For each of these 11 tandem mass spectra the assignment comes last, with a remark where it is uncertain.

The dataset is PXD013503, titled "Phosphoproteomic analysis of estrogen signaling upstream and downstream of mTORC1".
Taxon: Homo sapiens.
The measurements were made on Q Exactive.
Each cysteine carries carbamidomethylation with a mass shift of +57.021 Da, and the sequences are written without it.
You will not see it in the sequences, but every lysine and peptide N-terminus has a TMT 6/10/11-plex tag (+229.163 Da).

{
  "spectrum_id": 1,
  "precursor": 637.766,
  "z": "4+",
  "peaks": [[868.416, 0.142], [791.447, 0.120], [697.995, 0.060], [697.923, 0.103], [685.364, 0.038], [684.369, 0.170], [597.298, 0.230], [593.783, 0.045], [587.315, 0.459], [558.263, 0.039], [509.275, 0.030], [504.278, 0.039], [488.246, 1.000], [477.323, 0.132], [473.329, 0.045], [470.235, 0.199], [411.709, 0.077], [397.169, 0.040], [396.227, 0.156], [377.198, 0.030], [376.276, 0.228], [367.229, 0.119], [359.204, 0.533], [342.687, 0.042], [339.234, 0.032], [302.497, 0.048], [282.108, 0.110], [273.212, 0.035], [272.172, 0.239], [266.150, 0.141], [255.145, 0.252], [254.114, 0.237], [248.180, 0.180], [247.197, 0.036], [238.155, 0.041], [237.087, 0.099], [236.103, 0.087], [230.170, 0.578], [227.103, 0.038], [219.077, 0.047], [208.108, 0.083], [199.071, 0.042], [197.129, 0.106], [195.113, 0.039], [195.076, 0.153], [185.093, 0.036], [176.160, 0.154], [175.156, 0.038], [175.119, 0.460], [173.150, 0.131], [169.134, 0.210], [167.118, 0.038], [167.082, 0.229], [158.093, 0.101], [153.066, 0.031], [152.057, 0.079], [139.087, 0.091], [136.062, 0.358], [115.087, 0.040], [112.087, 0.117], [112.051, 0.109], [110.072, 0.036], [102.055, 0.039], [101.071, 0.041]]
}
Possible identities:
1. HAQRS[Phospho]PEASQT[Phospho]DS[Phospho]PVESPR, probability 50%
2. HAQRS[Phospho]PEAS[Phospho]QTDS[Phospho]PVESPR, probability 50%
Too few site-determining ions to place the modification firmly.
Peak identities (first sequence): 101.071 immonium Q, 102.055 immonium E, 110.072 immonium H, 112.087 immonium R-NH3, 158.093 y1-NH3+, 167.082 int(SP-H2O), 169.134 int(PV-CO), 175.119 y1+, 185.093 int(SP), 197.129 int(PV), 227.103 int(PE), 230.170 tag ion, 255.145 y2-NH3+, 272.172 y2+, 339.234 a1+, 342.687 y6++, 359.204 y3+, 367.229 b1+, 377.198 y7-H3PO4++, 396.227 b5-H3PO4++, 470.235 y4-H2O+, 488.246 y4+, 509.275 b7-H3PO4++, 558.263 b7++, 587.315 y5+, 593.783 b8++, 684.369 y6+, 685.364 y6+ isotope, 791.447 b5-H3PO4+, 868.416 y8-H3PO4+

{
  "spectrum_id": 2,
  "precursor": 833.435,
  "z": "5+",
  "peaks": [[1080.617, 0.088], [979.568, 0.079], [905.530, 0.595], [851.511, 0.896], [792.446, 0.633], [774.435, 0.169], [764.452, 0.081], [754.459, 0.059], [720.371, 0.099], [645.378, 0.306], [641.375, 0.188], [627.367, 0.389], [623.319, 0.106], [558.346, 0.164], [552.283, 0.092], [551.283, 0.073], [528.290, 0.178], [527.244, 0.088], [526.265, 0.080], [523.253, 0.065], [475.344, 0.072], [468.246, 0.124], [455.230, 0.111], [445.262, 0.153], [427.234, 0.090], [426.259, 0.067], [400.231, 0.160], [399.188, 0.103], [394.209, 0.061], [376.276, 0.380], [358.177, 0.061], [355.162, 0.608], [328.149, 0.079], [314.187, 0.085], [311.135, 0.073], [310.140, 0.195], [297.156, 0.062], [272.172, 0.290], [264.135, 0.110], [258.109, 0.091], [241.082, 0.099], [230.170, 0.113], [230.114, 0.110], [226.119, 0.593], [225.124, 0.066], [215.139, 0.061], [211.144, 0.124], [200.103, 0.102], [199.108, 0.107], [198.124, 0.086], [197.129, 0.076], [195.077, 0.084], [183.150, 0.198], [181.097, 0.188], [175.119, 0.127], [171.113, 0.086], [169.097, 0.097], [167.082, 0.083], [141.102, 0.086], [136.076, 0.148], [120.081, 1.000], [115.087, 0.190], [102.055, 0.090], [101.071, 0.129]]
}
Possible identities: no confident match

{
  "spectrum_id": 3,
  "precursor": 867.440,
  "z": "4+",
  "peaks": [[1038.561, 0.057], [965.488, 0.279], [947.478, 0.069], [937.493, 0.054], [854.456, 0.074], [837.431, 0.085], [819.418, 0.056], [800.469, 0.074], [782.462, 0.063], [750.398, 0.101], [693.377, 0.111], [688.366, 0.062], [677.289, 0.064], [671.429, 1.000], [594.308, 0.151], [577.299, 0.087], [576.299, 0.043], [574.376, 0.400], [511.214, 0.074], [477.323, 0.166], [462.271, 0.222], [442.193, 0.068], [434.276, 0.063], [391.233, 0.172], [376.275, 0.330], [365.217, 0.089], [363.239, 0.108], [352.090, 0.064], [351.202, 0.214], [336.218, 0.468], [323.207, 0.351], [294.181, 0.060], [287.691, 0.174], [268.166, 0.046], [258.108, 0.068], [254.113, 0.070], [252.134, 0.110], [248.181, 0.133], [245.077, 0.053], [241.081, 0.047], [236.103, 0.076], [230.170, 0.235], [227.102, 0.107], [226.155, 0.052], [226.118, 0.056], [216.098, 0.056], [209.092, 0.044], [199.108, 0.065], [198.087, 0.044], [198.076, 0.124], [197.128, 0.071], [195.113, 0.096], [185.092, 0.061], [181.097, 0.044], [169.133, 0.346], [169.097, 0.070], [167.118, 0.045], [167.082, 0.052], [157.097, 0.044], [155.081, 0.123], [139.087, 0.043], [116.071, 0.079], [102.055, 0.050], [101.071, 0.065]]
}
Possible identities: unidentified

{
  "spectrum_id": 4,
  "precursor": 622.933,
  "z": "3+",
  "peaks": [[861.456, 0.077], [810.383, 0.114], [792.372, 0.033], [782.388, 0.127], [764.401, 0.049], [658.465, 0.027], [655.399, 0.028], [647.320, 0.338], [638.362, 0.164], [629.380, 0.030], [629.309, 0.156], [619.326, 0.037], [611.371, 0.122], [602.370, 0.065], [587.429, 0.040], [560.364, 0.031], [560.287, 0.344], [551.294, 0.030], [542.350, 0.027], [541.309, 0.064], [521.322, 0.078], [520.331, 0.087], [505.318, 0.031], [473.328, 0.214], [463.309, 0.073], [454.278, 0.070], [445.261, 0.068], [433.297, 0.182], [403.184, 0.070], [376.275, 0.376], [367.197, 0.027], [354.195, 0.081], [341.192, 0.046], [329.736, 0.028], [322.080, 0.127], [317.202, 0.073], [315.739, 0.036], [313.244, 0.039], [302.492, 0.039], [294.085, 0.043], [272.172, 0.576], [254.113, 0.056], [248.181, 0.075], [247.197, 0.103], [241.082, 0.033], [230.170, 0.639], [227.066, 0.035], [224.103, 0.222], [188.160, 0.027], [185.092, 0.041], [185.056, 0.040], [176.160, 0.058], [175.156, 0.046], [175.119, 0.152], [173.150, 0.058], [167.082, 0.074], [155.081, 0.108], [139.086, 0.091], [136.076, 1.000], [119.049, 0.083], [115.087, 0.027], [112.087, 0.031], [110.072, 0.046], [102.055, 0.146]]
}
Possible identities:
1. SQDSYPGS[Phospho]PSLS[Phospho]PR, probability 98%
Elemental formula: C70[13C]4H118N19[15N]O32P2; Cleavages seen: 7 of 13
Peak identities: 112.087 immonium R-NH3, 136.076 immonium Y, 155.081 int(PG), 167.082 int(PS-H2O), 175.119 y1+, 185.092 int(PS), 230.170 tag ion, 272.172 y2+, 317.202 b1+, 322.080 int(PGS[Phospho]), 341.192 y3-H3PO4+, 403.184 y7-H3PO4++, 445.261 b2+, 454.278 y4-H3PO4+, 541.309 y5-H3PO4+, 560.287 b3+, 619.326 a4+, 629.309 b4-H2O+, 638.362 y6-H3PO4+, 647.320 b4+, 782.388 a5+, 792.372 b5-H2O+, 810.383 b5+

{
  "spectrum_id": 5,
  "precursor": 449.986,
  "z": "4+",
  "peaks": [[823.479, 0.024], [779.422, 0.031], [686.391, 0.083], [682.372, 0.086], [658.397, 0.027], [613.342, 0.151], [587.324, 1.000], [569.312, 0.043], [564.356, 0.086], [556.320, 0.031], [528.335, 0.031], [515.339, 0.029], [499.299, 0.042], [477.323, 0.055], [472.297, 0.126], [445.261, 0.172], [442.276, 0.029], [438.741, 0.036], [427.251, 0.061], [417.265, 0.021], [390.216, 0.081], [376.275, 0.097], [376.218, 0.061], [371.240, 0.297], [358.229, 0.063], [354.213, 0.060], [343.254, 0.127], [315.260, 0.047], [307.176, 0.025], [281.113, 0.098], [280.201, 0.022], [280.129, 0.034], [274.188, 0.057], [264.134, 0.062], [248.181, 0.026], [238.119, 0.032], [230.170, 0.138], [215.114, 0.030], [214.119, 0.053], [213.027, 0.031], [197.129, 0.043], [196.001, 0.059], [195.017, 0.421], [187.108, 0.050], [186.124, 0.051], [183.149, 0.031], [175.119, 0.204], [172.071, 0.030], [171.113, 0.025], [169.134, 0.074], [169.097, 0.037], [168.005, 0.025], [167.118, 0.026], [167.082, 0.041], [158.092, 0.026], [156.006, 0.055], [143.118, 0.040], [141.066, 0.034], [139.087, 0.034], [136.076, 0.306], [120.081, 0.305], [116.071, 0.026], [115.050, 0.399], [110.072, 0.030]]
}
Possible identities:
1. QSPAS[Phospho]PPPLGGGAPVR, probability 95%
Elemental formula: C73[13C]4H127N21[15N]O25P; Cleavages seen: 10 of 15
Peak identities: 158.092 y1-NH3+, 172.071 int(GGG), 175.119 y1+, 186.124 y3++, 230.170 tag ion, 274.188 y2+, 307.176 y7++, 354.213 y3-NH3+, 358.229 b1+, 371.240 y3+, 417.265 a2+, 427.251 b2-H2O+, 442.276 y4+, 445.261 b2+, 499.299 y5+, 556.320 y6+, 682.372 b5-H3PO4+, 779.422 b6-H3PO4+, 823.479 y9+

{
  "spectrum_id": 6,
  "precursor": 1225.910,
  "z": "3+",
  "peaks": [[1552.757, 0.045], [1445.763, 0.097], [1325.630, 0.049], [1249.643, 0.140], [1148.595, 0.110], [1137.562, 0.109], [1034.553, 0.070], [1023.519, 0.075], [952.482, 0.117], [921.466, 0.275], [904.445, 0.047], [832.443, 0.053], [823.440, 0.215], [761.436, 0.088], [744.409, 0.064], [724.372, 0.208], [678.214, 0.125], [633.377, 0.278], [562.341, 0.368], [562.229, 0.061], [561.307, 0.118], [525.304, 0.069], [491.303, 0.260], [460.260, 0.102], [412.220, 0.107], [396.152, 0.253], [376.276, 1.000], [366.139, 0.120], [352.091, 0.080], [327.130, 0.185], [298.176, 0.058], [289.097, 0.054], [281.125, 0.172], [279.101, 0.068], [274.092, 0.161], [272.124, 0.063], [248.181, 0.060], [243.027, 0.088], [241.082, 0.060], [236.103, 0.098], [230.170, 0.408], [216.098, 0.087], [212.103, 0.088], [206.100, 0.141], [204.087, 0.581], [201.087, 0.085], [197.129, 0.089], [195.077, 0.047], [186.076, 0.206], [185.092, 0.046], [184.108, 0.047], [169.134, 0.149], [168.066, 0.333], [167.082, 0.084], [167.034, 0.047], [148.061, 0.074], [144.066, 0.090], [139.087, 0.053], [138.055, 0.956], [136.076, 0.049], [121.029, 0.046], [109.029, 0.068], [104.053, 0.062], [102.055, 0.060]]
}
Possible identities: unassigned

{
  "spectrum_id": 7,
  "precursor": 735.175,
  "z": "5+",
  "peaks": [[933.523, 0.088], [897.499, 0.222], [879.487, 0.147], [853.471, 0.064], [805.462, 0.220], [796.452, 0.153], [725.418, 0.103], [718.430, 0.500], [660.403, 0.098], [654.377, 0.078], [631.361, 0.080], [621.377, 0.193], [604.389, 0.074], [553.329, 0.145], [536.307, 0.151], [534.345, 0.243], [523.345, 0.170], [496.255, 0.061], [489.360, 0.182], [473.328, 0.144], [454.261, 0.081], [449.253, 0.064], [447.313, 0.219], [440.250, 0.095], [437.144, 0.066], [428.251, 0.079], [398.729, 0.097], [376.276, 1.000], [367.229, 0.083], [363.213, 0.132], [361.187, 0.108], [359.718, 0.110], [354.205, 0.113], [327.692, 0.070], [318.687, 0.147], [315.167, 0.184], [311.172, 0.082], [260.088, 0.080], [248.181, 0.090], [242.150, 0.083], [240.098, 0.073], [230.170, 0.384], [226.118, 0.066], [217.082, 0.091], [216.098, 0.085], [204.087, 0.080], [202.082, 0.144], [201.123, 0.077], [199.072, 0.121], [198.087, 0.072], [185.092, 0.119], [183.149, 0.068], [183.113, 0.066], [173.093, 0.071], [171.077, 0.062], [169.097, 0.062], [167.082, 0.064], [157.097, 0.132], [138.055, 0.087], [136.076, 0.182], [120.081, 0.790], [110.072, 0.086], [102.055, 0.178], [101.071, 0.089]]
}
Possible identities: none found

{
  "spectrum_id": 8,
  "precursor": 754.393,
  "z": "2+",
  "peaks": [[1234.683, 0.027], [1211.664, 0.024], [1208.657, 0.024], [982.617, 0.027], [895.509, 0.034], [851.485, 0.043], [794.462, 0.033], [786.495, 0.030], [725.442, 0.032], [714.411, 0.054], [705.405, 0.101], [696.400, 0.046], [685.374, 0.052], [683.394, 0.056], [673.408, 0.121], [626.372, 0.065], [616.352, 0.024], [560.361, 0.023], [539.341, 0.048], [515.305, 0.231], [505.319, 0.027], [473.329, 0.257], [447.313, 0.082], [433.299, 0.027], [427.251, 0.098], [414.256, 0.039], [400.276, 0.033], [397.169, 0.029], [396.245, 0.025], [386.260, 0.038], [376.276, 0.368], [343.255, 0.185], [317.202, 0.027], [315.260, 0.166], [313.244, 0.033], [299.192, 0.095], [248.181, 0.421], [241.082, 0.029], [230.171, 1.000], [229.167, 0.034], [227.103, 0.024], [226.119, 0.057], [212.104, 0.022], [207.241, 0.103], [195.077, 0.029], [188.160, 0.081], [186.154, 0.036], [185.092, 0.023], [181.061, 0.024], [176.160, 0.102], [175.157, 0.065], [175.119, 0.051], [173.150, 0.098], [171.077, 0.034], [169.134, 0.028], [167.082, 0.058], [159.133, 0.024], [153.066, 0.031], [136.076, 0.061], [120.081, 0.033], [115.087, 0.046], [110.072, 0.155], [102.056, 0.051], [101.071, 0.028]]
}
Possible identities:
1. IGDTS[Phospho]VSYK, probability 95%
Elemental formula: C58[13C]8H109N12[15N]2O23P; Cleavages seen: 8 of 8
Peak identities: 136.076 immonium Y, 230.171 tag ion, 315.260 a1+, 343.255 b1+, 376.276 y1+, 400.276 b2+, 515.305 b3+, 539.341 y2+, 616.352 b4+, 626.372 y3+, 685.374 b5-H3PO4+, 705.405 parent-H3PO4++, 725.442 y4+, 794.462 y5-H3PO4+, 895.509 y6-H3PO4+

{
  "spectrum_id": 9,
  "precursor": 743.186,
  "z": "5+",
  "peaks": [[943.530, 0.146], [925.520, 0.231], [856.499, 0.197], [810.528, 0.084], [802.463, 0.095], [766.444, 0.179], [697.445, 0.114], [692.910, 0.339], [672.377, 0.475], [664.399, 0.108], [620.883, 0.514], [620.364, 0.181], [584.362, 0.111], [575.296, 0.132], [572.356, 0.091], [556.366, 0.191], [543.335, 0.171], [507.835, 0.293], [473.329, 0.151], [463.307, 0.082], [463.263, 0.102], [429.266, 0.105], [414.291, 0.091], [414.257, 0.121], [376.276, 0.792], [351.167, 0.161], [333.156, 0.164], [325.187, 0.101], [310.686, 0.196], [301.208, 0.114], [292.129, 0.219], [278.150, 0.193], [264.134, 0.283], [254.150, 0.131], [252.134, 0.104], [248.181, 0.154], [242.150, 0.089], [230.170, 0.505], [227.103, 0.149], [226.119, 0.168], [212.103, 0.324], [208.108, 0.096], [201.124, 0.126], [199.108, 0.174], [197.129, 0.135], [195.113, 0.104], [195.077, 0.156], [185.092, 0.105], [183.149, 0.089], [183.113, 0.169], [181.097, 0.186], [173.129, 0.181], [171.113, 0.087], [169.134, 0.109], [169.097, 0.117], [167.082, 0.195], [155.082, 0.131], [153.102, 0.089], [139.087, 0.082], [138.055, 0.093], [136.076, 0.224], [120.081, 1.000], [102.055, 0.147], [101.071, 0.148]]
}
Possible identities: not identified

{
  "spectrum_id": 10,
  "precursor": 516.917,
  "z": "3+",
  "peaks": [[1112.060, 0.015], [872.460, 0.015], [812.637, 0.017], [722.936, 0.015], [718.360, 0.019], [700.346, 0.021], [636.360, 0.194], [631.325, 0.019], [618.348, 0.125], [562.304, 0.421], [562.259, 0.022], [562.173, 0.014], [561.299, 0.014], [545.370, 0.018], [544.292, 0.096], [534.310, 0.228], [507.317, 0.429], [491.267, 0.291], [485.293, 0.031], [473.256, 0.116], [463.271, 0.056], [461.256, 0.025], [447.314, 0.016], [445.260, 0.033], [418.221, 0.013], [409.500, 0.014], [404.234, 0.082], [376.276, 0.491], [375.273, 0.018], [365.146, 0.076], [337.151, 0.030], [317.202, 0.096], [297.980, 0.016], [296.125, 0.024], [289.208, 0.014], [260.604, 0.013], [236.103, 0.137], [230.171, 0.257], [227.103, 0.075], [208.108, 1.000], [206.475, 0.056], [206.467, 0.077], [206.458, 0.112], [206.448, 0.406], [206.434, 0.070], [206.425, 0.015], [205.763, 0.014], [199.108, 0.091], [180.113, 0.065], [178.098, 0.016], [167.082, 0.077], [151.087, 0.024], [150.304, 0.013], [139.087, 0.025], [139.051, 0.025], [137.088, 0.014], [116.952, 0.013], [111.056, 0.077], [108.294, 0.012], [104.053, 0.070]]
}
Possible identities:
1. SSSASS[Phospho]PEMK, probability 85%
2. SSSAS[Phospho]SPEMK, probability 10%
Too few site-determining ions to place the modification firmly.
Elemental formula: C55[13C]8H108N13[15N]2O25PS; Cleavages seen: 7 of 9
Peak identities (first sequence): 104.053 immonium M, 199.108 int(PE-CO), 227.103 int(PE), 230.171 tag ion, 289.208 a1+, 317.202 b1+, 376.276 y1+, 404.234 b2+, 463.271 a3+, 473.256 b3-H2O+, 491.267 b3+, 507.317 y2+, 534.310 a4+, 544.292 b4-H2O+, 562.304 b4+, 618.348 y3-H2O+, 631.325 b5-H2O+, 636.360 y3+, 718.360 b6-H3PO4+

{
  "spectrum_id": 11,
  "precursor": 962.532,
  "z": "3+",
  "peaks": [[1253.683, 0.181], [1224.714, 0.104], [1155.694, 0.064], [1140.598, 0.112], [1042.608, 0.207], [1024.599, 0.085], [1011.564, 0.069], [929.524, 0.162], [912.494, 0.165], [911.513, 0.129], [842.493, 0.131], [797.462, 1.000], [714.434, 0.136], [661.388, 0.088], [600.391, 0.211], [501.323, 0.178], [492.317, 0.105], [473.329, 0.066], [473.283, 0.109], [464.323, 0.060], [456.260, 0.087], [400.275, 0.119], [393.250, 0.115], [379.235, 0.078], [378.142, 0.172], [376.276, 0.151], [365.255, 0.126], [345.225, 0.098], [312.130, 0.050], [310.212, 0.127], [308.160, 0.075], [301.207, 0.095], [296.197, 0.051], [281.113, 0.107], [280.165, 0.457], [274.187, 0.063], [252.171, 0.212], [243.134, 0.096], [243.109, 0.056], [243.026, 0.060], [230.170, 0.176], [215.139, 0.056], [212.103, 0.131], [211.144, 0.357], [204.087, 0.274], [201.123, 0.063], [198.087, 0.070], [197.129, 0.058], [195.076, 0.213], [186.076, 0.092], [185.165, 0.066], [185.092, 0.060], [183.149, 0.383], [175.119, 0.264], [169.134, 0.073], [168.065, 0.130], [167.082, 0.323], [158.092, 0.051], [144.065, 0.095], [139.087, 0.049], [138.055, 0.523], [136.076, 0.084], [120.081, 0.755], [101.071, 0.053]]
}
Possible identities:
1. AVTVNQSLLS[Phospho]PLVLEVDPNIQAVR isolated at M+1, probability 99%
Elemental formula: C122[13C]4H216N32[15N]O41P; Cleavages seen: 18 of 23
Peak identities: 101.071 immonium Q, 158.092 y1-NH3+, 175.119 y1+, 230.170 tag ion, 274.187 y2+, 301.207 b1+, 310.212 int(PLV), 345.225 y3+, 378.142 int(LS[Phospho]P), 400.275 b2+, 456.260 y4-NH3+, 473.283 y4+, 473.329 a3+, 501.323 b3+, 600.391 b4+, 714.434 b5+, 797.462 y7+, 842.493 b6+, 911.513 b7-H2O+, 912.494 y8+, 929.524 b7+, 1011.564 y9+, 1024.599 b8-H2O+, 1042.608 b8+, 1140.598 y10+, 1155.694 b9+, 1224.714 b10-H3PO4+, 1253.683 y11+